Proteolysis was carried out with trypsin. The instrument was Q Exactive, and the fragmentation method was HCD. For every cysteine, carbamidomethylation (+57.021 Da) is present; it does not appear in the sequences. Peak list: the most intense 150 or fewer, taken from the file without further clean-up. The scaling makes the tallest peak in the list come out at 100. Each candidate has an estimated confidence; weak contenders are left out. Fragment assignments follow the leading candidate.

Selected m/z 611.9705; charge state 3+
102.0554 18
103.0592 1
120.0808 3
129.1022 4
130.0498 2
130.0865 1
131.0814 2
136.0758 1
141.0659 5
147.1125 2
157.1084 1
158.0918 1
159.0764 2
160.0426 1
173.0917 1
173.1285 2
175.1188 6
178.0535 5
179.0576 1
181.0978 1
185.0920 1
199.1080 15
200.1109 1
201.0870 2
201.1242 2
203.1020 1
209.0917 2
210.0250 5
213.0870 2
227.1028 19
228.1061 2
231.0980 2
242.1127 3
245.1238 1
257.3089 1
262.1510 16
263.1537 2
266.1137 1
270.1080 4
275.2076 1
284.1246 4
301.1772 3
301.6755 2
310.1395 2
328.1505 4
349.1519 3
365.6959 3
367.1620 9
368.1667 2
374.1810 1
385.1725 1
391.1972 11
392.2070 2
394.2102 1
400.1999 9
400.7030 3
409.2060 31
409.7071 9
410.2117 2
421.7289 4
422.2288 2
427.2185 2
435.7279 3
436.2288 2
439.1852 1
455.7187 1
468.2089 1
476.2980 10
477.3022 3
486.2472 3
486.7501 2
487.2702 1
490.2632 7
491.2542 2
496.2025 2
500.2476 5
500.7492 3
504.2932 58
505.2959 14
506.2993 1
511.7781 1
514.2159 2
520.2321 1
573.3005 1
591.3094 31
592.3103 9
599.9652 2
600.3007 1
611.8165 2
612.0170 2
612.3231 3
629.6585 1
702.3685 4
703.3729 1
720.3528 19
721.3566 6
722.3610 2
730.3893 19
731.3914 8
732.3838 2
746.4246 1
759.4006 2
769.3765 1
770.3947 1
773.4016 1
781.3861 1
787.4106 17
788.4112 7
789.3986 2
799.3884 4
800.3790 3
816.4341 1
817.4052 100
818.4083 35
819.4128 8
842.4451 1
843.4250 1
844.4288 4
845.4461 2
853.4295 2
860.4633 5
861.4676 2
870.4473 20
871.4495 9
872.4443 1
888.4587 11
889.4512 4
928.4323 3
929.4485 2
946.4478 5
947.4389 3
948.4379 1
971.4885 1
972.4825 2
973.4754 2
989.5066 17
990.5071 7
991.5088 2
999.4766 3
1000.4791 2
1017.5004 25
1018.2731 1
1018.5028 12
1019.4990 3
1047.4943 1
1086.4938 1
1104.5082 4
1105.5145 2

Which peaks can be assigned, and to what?
y1 = 175.1188; y2 = 262.1510; y3 = 391.1972; y4 = 490.2632; y5 = 591.3094; y6 = 720.3528; y7 = 817.4052; y7²⁺ = 409.2060; y8 = 946.4478; y9 = 1047.4943; y10 = 1104.5082; b4 = 504.2932; b5²⁺ = 301.1772; b6 = 730.3893; b6²⁺ = 365.6959; b7 = 787.4106; b7²⁺ = 394.2102; b8 = 888.4587; b9 = 1017.5004; y1-H2O = 157.1084; y1-NH3 = 158.0918; y2-NH3 = 245.1238; y5-H2O = 573.3005; y7-H2O = 799.3884; y7-NH3 = 800.3790; y7-H2O²⁺ = 400.1999; y8-H2O = 928.4323; b3-NH3 = 374.1810; b4-NH3 = 487.2702; b8-H2O = 870.4473; b8-H2O²⁺ = 435.7279; b9-H2O²⁺ = 500.2476; a4 = 476.2980; a8 = 860.4633; a9 = 989.5066; int GT-CO = 131.0814; int GT-H2O = 141.0659; int GT = 159.0764; int TV-CO = 173.1285; int PE-CO = 199.1080; int TV = 201.1242; int TE-CO = 203.1020; int PE-H2O = 209.0917; int TE-H2O = 213.0870; int PE = 227.1028; int TE = 231.0980; int PEG-H2O = 266.1137; int PEG = 284.1246; int TEP-H2O = 310.1395; int TEP = 328.1505; int PEGT = 385.1725; int PETV = 427.2185; int PEGTE = 514.2159; imm E = 102.0554; imm Y = 136.0758; imm E isotope = 103.0592; int PE-CO isotope = 200.1109; int PE isotope = 228.1061; y2 isotope = 263.1537; b5²⁺ isotope = 301.6755; y7-H2O²⁺ isotope = 400.7030; y7²⁺ isotope = 409.7071; y7²⁺ 2nd isotope = 410.2117; b8-H2O²⁺ isotope = 436.2288; a4 isotope = 477.3022; b9-H2O²⁺ isotope = 500.7492; b4 isotope = 505.2959; b4 2nd isotope = 506.2993; y5 isotope = 592.3103; y6 isotope = 721.3566; y6 2nd isotope = 722.3610; b6 isotope = 731.3914; b7 isotope = 788.4112; y7 isotope = 818.4083; y7 2nd isotope = 819.4128; a8 isotope = 861.4676; b8-H2O isotope = 871.4495; a9 isotope = 990.5071; a9 2nd isotope = 991.5088; b9 isotope = 1018.5028; b9 2nd isotope = 1019.4990; y10 isotope = 1105.5145

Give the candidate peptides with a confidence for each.
RYALPEGTEPETVESR
How sure: 99%

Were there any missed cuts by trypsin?
Missed sites: 1, after R1.

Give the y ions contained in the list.
y1, y2, y3, y4, y5, y6, y7, y8, y9 and y10.